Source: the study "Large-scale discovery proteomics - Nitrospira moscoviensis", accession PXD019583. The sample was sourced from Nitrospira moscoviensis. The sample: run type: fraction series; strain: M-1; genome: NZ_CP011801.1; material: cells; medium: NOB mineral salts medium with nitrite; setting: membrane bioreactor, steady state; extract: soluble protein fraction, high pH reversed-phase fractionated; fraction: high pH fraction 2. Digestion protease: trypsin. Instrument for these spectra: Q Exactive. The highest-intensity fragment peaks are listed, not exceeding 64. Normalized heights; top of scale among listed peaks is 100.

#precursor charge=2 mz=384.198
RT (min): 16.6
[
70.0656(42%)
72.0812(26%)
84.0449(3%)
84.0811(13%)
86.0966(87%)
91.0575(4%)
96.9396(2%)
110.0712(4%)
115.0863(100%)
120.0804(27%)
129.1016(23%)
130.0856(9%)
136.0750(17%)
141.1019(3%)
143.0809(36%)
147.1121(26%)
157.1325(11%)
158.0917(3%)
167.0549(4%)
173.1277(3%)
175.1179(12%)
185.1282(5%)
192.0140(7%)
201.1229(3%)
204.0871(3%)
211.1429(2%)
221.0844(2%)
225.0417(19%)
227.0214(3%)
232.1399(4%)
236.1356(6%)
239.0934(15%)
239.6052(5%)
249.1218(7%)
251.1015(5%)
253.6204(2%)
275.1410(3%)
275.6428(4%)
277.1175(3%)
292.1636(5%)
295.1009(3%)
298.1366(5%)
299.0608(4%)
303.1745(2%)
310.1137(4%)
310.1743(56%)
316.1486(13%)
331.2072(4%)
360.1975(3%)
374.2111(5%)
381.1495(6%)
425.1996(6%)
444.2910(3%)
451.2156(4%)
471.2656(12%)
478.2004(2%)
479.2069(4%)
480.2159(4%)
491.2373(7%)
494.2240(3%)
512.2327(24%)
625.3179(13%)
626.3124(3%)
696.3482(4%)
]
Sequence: AALSDYK - 0.99
Formula: C34H54N8O12
Intensity explained: 61%
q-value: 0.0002
Protein: Iron-sulfur cluster assembly scaffold protein IscU (iscU, A0A0K2GID4)
Residues: 115-121
Species: Nitrospira moscoviensis
Precursor neutral mass: 766.381 Da
Residues whose order the peaks leave open: none
Fragment matches:
84.0811: K-NH3 immonium
86.0966: L/I immonium
115.0863: a2
129.1016: y1-H2O
130.0856: y1-NH3
136.0750: Y immonium
143.0809: b2
147.1121: y1
157.1325: int. AL-CO
173.1277: int. LS-CO
185.1282: int. AL
201.1229: int. LS
292.1636: y2-H2O
298.1366: int. LSD-H2O
310.1743: y2
316.1486: int. LSD
425.1996: y3
494.2240: y4-H2O
512.2327: y4
625.3179: y5
696.3482: y6
Apparently also in the isolation window: GDHAVPVPAQR/3 at m/z 382.87, with y1 175.1179, y2 303.1745, b3 310.1137, y3 374.2111, b4 381.1495, y4 471.2656, b5 480.2159